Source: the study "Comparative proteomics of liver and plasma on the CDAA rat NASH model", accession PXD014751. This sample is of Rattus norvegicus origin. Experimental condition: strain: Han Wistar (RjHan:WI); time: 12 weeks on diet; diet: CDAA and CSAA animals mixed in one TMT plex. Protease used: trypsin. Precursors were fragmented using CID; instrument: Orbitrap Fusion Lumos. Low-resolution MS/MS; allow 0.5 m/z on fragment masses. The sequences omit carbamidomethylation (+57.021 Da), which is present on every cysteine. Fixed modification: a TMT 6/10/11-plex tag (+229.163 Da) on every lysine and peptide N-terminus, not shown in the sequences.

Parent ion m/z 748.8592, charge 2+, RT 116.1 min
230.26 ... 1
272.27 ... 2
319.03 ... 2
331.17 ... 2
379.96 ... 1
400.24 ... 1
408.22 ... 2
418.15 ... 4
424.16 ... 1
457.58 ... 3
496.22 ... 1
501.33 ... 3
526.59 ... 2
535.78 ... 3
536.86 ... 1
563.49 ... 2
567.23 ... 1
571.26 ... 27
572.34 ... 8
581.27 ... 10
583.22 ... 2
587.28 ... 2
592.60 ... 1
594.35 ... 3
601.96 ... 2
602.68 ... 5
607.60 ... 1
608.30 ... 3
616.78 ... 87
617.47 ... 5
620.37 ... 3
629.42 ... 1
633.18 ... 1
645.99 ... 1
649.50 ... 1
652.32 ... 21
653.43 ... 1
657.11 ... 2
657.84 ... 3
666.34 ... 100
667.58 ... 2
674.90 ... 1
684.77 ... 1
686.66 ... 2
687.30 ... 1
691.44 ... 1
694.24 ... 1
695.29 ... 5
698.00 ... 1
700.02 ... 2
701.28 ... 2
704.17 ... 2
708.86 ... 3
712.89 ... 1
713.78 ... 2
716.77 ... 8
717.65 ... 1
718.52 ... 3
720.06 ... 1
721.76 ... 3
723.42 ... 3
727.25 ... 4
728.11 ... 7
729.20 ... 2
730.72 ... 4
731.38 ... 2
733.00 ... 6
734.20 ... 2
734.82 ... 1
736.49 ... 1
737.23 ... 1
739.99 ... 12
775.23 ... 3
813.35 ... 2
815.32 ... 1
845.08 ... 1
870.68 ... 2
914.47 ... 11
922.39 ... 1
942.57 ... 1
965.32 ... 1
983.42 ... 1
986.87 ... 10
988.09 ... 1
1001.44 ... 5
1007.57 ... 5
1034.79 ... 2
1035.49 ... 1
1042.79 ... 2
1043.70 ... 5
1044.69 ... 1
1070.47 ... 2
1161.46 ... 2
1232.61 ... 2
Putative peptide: GHYNNVSCAVF (0.99)
Modified residues: only the fixed ones
Formula: C63[13C]4H98N17[15N]O19S
Monoisotopic mass: 1495.7081 Da
Cleavages seen: 5 of 10
Precursor neutral mass: 1495.704 Da
Termini: one end was not made by the enzyme
Fragment annotation: 666.34: b10^2; 616.78: b9^2; 739.99: p-18^2; 914.47: b6; 581.27: b8^2; 1001.44: b7; 1232.61: b9; 1161.46: b8; 583.22: y5